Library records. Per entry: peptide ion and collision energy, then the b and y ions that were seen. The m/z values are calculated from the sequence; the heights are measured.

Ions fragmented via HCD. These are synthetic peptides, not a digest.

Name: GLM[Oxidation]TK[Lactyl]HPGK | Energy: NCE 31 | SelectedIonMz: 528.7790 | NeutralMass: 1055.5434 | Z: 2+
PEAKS
#1 147.113 = 29 y1
#2 171.113 = 47 b2
#3 204.134 = 10 y2
#4 301.187 = 100 y3
#5 318.148 = 11 b3
#6 319.685 = 2 y5++
#7 370.208 = 5 y6++
#8 419.196 = 1 b4
#9 438.246 = 26 y4
#10 443.726 = 43 y7++
#11 500.268 = 11 y8++
#12 619.312 = 13 b5
#13 638.362 = 15 y5
#14 739.410 = 35 y6
#15 756.371 = 11 b6
#16 853.424 = 1 b7
#17 886.445 = 22 y7
#18 910.445 = 1 b8

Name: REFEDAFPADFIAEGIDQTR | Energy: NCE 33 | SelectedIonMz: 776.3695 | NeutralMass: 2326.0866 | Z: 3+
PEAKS
#1 175.119 = 13 y1
#2 276.167 = 4 y2
#3 404.225 = 24 y3
#4 448.201 = 2 b7++
#5 519.252 = 20 y4
#6 562.262 = 4 b4
#7 589.759 = 6 b10++
#8 632.336 = 11 y5
#9 677.289 = 21 b5
#10 689.358 = 59 y6
#11 748.326 = 29 b6
#12 818.400 = 43 y7
#13 889.437 = 91 y8
#14 895.394 = 100 b7
#15 1002.521 = 25 y9
#16 1063.484 = 6 b9
#17 1149.590 = 11 y10
#18 1178.511 = 78 b10
#19 1264.617 = 10 y11
#20 1325.580 = 37 b11
#21 1335.654 = 5 y12
#22 1432.707 = 4 y13
#23 1438.664 = 4 b12

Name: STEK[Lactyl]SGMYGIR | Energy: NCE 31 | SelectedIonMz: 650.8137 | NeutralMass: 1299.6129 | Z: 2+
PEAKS
#1 175.119 = 59 y1
#2 189.087 = 15 b2
#3 288.203 = 5 y2
#4 345.224 = 19 y3
#5 492.253 = 18 y8++
#6 507.216 = 1 b9++
#7 508.288 = 25 y4
#8 518.246 = 4 b4
#9 605.278 = 3 b5
#10 639.328 = 9 y5
#11 696.350 = 41 y6
#12 783.382 = 100 y7
#13 983.498 = 45 y8
#14 1112.541 = 19 y9
#15 1126.509 = 2 b10

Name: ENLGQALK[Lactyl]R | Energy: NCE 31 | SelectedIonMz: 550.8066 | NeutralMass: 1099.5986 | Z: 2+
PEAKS
#1 175.119 = 70 y1
#2 244.093 = 51 b2
#3 344.211 = 8 y5++
#4 357.177 = 6 b3
#5 375.235 = 26 y2
#6 429.264 = 6 y7++
#7 488.319 = 25 y3
#8 559.356 = 52 y4
#9 613.294 = 1 b6
#10 687.415 = 25 y5
#11 744.436 = 100 y6
#12 857.520 = 21 y7
#13 971.563 = 1 y8

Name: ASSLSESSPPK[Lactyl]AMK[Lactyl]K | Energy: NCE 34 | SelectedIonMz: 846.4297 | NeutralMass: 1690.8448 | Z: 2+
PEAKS
#1 147.113 = 5 y1
#2 159.076 = 4 b2
#3 246.108 = 9 b3
#4 347.229 = 9 y2
#5 359.193 = 1 b4
#6 446.225 = 2 b5
#7 472.268 = 7 y7++
#8 478.269 = 9 y3
#9 549.307 = 13 y4
#10 749.423 = 4 y5
#11 846.475 = 39 y6
#12 943.528 = 100 y7
#13 1030.560 = 25 y8
#14 1117.592 = 25 y9
#15 1246.635 = 12 y10
#16 1333.667 = 23 y11

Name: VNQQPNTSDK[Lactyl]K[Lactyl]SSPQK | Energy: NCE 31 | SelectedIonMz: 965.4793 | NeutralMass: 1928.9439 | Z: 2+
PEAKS
#1 147.113 = 3 y1
#2 214.119 = 30 b2
#3 275.171 = 4 y2
#4 342.177 = 83 b3
#5 372.224 = 52 y3
#6 459.256 = 24 y4
#7 470.236 = 28 b4
#8 546.288 = 24 y5
#9 567.289 = 1 b5
#10 681.331 = 2 b6
#11 730.865 = 13 y12++
#12 746.404 = 14 y6
#13 782.379 = 1 b7
#14 794.894 = 2 y13++
#15 869.411 = 1 b8
#16 892.427 = 1 b15++
#17 946.520 = 16 y7
#18 1061.547 = 12 y8
#19 1148.579 = 22 y9
#20 1184.554 = 3 b10
#21 1249.627 = 6 y10
#22 1363.670 = 5 y11
#23 1460.723 = 100 y12

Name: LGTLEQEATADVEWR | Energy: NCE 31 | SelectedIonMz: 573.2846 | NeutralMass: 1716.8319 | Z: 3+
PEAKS
#1 171.113 = 33 b2
#2 175.119 = 100 y1
#3 272.160 = 39 b3
#4 361.198 = 65 y2
#5 438.714 = 3 y7++
#6 490.241 = 65 y3
#7 514.287 = 16 b5
#8 589.309 = 53 y4
#9 642.346 = 10 b6
#10 667.305 = 5 y11++
#11 704.336 = 96 y5
#12 771.388 = 13 b7
#13 774.370 = 4 y13++
#14 775.373 = 49 y6
#15 802.881 = 5 y14++
#16 842.425 = 4 b8
#17 876.421 = 43 y7
#18 943.473 = 2 b9
#19 947.458 = 19 y8
#20 1076.501 = 6 y9
#21 1129.537 = 3 b11

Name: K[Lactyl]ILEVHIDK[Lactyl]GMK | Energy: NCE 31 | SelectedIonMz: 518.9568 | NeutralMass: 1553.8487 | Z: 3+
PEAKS
#1 147.113 = 40 y1
#2 278.153 = 4 y2
#3 314.207 = 32 b2
#4 335.175 = 17 y3
#5 396.734 = 2 b6++
#6 427.292 = 7 b3
#7 450.734 = 69 y7++
#8 500.268 = 53 y8++
#9 510.790 = 4 b8++
#10 535.291 = 27 y4
#11 556.334 = 9 b4
#12 564.790 = 20 y9++
#13 621.332 = 100 y10++
#14 639.359 = 3 b10++
#15 650.318 = 39 y5
#16 655.403 = 9 b5
#17 677.874 = 22 y11++
#18 763.402 = 35 y6
#19 792.461 = 5 b6
#20 900.461 = 34 y7
#21 999.529 = 17 y8
#22 1128.572 = 3 y9
#23 1277.710 = 1 b10

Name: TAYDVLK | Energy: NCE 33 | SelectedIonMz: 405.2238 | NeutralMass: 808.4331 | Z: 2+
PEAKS
#1 147.113 = 100 y1
#2 173.092 = 57 b2
#3 260.197 = 94 y2
#4 319.181 = 5 y5++
#5 359.265 = 38 y3
#6 451.182 = 7 b4
#7 474.292 = 48 y4
#8 637.356 = 91 y5
#9 708.393 = 34 y6

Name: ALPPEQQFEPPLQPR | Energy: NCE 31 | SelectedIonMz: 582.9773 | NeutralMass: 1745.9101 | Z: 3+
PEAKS
#1 175.119 = 35 y1
#2 185.128 = 20 b2
#3 257.161 = 1 y4++
#4 272.172 = 24 y2
#5 282.181 = 2 b3
#6 305.687 = 21 y5++
#7 354.214 = 95 y6++
#8 379.234 = 3 b4
#9 400.230 = 6 y3
#10 513.314 = 5 y4
#11 610.367 = 41 y5
#12 636.335 = 3 b6
#13 707.420 = 100 y6
#14 733.375 = 1 y12++
#15 764.394 = 8 b7
#16 781.902 = 18 y13++
#17 836.462 = 11 y7
#18 911.462 = 9 b8
#19 983.531 = 5 y8
#20 1040.505 = 8 b9

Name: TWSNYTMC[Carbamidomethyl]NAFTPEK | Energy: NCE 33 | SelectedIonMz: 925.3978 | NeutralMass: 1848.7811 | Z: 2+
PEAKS
#1 147.113 = 22 y1
#2 276.155 = 15 y2
#3 288.134 = 100 b2
#4 373.208 = 21 y3
#5 692.361 = 23 y6

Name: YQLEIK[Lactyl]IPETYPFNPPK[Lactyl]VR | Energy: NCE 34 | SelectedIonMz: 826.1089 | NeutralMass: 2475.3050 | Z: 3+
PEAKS
#1 175.119 = 100 y1
#2 292.129 = 20 b2
#3 334.708 = 12 y5++
#4 405.213 = 58 b3
#5 513.790 = 9 y8++
#6 534.256 = 8 b4
#7 571.356 = 14 y4
#8 647.340 = 10 b5
#9 668.409 = 78 y5
#10 758.893 = 10 y12++
#11 782.452 = 27 y6
#12 847.456 = 14 b6
#13 929.520 = 21 y7
#14 1026.573 = 92 y8
#15 1290.684 = 10 y10
#16 1516.779 = 56 y12

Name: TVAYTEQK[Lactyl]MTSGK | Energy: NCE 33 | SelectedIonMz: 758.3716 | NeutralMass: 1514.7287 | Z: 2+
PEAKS
#1 147.113 = 21 y1
#2 201.123 = 100 b2
#3 204.134 = 15 y2
#4 272.160 = 47 b3
#5 291.166 = 26 y3
#6 392.214 = 27 y4
#7 523.254 = 41 y5
#8 723.371 = 29 y6
#9 793.373 = 8 b7
#10 851.429 = 29 y7
#11 980.472 = 32 y8
#12 1081.519 = 80 y9
#13 1244.583 = 37 y10
#14 1315.620 = 52 y11